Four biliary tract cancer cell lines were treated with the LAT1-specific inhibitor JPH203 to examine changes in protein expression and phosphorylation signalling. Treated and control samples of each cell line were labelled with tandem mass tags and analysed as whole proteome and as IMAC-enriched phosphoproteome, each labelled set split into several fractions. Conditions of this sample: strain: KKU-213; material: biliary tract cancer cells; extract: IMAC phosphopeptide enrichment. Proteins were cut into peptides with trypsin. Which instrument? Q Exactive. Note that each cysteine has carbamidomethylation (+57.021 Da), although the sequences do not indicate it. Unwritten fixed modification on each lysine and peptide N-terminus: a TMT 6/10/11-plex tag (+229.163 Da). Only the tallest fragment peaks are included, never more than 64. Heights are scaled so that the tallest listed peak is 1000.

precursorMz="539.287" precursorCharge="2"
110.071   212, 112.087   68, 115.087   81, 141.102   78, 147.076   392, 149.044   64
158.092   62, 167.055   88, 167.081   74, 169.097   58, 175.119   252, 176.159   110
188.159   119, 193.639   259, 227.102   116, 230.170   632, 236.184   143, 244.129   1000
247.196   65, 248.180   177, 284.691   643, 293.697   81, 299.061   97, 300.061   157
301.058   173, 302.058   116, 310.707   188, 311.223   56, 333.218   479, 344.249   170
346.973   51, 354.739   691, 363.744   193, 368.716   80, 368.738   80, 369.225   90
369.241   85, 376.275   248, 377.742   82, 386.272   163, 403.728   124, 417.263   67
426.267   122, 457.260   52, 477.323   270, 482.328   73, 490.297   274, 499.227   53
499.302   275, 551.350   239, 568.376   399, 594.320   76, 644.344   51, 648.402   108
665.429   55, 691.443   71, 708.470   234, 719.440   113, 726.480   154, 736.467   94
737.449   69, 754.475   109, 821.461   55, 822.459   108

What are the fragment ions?
147.076 [y1 +Q], 244.129 [y2 +P], 386.272 [b1 +R], 227.102 [y2-NH3], 594.320 [y6-H3PO4], 482.328 [b2-NH3], 568.376 [b3-H3PO4], 665.429 [b4-H3PO4], 333.218 [b4-H3PO4++], 736.467 [b5-H3PO4], 368.738 [b5-H3PO4++], 417.263 [b6-H3PO4++], 490.297 [parent-H3PO4++], 112.087 [immonium R-NH3], 230.170 [tag ion]

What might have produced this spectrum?
RLS(ph)PAPQ [very strong, 99%]

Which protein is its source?
SUN domain-containing protein 2 (SUN2, Q9UH99), residues 52 to 58.

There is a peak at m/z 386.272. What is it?
The peak at m/z 386.272 comes from b1, that is, the first residue (R), charge 1+.